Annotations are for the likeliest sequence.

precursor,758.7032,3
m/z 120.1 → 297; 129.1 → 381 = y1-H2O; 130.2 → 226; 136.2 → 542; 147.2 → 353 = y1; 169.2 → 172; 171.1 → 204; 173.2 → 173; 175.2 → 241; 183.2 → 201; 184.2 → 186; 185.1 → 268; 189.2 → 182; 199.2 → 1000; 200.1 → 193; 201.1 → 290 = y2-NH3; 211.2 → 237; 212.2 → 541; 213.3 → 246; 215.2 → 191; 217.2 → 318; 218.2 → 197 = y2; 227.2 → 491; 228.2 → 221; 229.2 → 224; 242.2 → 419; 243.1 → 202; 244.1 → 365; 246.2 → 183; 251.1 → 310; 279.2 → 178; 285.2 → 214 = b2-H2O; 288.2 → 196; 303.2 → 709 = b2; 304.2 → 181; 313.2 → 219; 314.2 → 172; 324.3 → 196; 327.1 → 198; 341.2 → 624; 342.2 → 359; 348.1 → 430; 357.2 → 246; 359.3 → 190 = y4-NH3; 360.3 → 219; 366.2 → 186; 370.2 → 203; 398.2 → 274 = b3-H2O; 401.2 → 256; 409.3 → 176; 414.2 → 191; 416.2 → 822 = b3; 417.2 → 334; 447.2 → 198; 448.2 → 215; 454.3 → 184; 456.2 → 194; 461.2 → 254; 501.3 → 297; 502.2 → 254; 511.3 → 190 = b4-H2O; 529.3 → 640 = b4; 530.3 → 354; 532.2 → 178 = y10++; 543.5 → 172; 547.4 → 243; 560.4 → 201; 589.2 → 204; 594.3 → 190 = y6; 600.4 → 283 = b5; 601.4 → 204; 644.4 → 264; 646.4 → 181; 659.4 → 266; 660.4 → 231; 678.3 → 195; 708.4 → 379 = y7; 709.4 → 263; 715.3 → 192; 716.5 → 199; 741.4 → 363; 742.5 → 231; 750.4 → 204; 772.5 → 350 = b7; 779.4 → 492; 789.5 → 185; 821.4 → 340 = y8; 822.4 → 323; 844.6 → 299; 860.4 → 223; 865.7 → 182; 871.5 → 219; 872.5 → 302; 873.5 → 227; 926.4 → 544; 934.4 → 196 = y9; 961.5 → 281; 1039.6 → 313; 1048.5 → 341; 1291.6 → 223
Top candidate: (+26)-EM(ox)LIADGIDPNELLNSMSAAK (very likely, 90%)
Modified residues: an acetaldehyde adduct on the N-terminus and oxidation on M2; Precursor mass error: -1.8 ppm; Bond coverage: 12 of 20; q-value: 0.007; Neutral mass: 2273.088 Da; Order not fixed by the main ion series: E1-M2, D6-G7, I8-N11, S16-A19

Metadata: Enzyme used for proteolysis: trypsin. Mass spectrometer used: Orbitrap Fusion Lumos. Fragment m/z values are accurate only to about 0.5.